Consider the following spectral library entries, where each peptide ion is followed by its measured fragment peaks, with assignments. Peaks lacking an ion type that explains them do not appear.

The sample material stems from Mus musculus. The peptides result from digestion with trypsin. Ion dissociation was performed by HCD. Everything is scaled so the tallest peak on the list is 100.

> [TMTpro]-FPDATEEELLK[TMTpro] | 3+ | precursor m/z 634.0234
203.103	2	internal TE-CO
213.087	9	internal PD
231.097	9	internal TE
241.082	15	internal EE-H2O
259.093	31	internal EE
284.124	2	internal PDA
305.214	6	intact tag
342.129	2	internal TEE-H2O
360.140	6	internal TEE
370.124	4	internal EEE-H2O
388.135	4	internal EEE
424.288	3	a1
451.320	100	y1
452.283	41	b1
489.183	2	internal TEEE
564.404	78	y2
643.257	3	internal PDATEE
664.362	25	b3
677.488	23	y3
735.399	41	b4
788.519	2	y4-H2O
806.531	8	y4
808.450	2	a5
818.437	23	b5-H2O
836.448	36	b5
917.564	2	y5-H2O
935.573	6	y5
947.478	3	b6-H2O
965.490	29	b6
1094.532	13	b7
1223.576	24	b8
1336.661	3	b9
ID confidence: 99%

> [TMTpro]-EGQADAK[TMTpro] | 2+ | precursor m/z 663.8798
305.213	9	intact tag
406.262	5	a1
434.258	39	b1
451.321	28	y1
491.279	9	b2
522.358	78	y2
591.343	6	a3
619.338	28	b3
637.385	21	y3
654.875	16	p-H2O++
655.366	16	p-NH3++
690.375	22	b4
708.423	26	y4
805.402	100	b5
819.455	3	y5-NH3
836.482	8	y5
876.438	26	b6
893.503	47	y6
ID confidence: 99%

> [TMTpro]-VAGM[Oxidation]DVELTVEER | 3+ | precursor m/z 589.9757
158.092	3	y1-NH3
173.128	3	internal TV-CO
175.119	15	y1
187.108	14	internal DV-CO
197.128	2	internal LT-H2O
201.123	4	internal TV
205.064	3	internal GM[Oxidation]
215.103	2	internal DV
215.139	5	internal LT
229.118	5	internal VE
263.070	6	internal M[Oxidation]D
287.135	2	y2-NH3
304.161	18	y2
305.214	2	intact tag
320.091	12	internal GM[Oxidation]D
344.145	2	internal DVE
376.288	4	a1
391.128	11	internal AGM[Oxidation]D
404.283	27	b1
433.204	14	y3
475.320	25	b2
532.272	19	y4
532.341	42	b3
615.378	3	b4-CH4SO
633.320	52	y5
679.376	17	b4
728.393	4	y6-H2O
730.405	18	b5-CH4SO
746.403	53	y6
794.403	86	b5
829.474	2	b6-CH4SO
857.436	15	y7-H2O
875.446	100	y7
893.472	11	b6
958.517	4	b7-CH4SO
974.514	6	y8
1022.513	15	b7
1071.527	2	y9-H2O
1089.541	8	y9
ID confidence: 99%

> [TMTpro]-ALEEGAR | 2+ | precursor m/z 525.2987
158.092	29	y1-NH3
175.119	100	y1
229.129	9	y2-NH3
286.151	16	y3-NH3
303.178	41	y3
376.250	34	b1
432.220	45	y4
489.335	13	b2
516.294	17	p-H2O++
618.378	34	b3
674.351	11	y6
747.419	30	b4
804.442	18	b5
847.485	9	a6
875.478	26	b6
ID confidence: 98%

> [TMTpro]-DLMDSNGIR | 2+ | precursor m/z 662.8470
158.092	8	y1-NH3
175.119	34	y1
259.104	3	internal SNG
271.176	3	y2-NH3
288.203	2	y2
305.215	3	intact tag
328.198	4	y3-NH3
345.224	4	y3
420.241	26	b1
442.240	4	y4-NH3
459.267	3	y4
528.287	3	y5-H2O
529.271	3	y5-NH3
533.325	11	b2
546.299	100	y5
644.298	2	y6-NH3
653.840	15	p-H2O++
654.333	11	p-NH3++
779.392	62	b4
792.367	7	y7
866.425	7	b5
887.438	2	y8-H2O
905.450	67	y8
980.468	8	b6
1019.476	2	b7-H2O
1037.488	22	b7
1122.583	3	a8
1150.569	11	b8
ID confidence: 99%

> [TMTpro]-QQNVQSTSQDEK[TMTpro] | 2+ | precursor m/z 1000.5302
305.215	37	intact tag
405.279	15	a1
433.273	57	b1
451.320	55	y1
561.332	37	b2
562.353	12	y2-H2O
580.362	85	y2
647.379	13	a3
675.375	86	b3
695.389	40	y3
746.448	30	a4
774.442	100	b4
823.448	14	y4
902.500	79	b5
910.478	56	y5
989.534	27	b6
991.522	18	p-H2O++
992.016	47	p-NH3++
1011.526	41	y6
1072.570	20	b7-H2O
1090.580	22	b7
1098.561	92	y7
1177.617	14	b8
1209.591	27	y8-NH3
1226.616	69	y8
1305.668	14	b9
1325.684	23	y9
1420.699	55	b10
1439.732	23	y10
1549.746	31	b11
1567.786	20	y11
ID confidence: 99%